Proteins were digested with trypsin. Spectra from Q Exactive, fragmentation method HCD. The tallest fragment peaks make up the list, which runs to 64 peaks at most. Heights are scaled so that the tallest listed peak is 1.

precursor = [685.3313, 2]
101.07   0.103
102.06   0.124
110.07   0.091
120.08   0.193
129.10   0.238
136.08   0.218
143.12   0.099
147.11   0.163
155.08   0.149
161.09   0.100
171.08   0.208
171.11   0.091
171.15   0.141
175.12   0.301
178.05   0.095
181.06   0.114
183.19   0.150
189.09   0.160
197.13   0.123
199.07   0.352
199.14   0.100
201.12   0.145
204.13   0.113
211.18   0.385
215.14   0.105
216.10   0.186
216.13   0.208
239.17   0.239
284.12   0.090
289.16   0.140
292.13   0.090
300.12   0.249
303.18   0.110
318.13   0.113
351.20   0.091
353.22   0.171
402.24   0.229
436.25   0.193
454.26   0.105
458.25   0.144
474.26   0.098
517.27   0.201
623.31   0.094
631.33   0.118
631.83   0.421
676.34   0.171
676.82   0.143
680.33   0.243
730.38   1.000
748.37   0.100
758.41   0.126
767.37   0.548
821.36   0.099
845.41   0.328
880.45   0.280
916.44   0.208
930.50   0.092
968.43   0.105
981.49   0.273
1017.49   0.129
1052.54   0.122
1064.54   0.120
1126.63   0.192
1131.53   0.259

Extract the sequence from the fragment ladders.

The precursor appears at m/z 685.3313 with charge 2+; its neutral mass is 1368.648 Da.

y series, read from the C-terminus, starting from water plus a proton (19.018):
y1 175.12: +156.10 = R
y3 402.24: +227.12 = perhaps A + R, or L/I + N, or Q + V (order unknown)
y4 517.27: +115.03 = tentatively D
y5 680.33: +163.06 = Y
y6 767.37: +87.04 = S
y7 880.45: +113.08 = L/I
y8 981.49: +101.04 = T
y9 1052.54: +71.05 = A
Delta mass, final y ion to intact peptide (MH+): 317.12 = perhaps M + W (order unknown)

b ions, from the N-terminus, starting at a proton (1.007):
b2 189.09: +188.08 = perhaps S + T (order unknown)
b3 318.13: +129.04 = E

These singly charged ions give only part of the sequence: <188.08>EATLSY<115.03><227.12>R. Any L could be I.

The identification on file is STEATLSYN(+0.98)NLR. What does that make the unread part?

ST weighs 188.080, for the gap of 188.08.
N(+0.98) weighs 115.027, for the gap of 115.03.
NL weighs 227.127, for the gap of 227.12.
Peptide mass: 1368.652 Da (calculated).

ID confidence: 0.98
Peak assignments: {"y1": 175.12, "y3": 402.24, "y4": 517.27, "y5": 680.33, "y6": 767.37, "y7": 880.45, "y8": 981.49, "y9": 1052.54, "b2": 189.09, "b3": 318.13, "b2-H2O": 171.08, "b3-H2O": 300.12, "a2": 161.09, "precursor-NH3²⁺": 676.82, "immonium E": 102.06, "immonium Y": 136.08}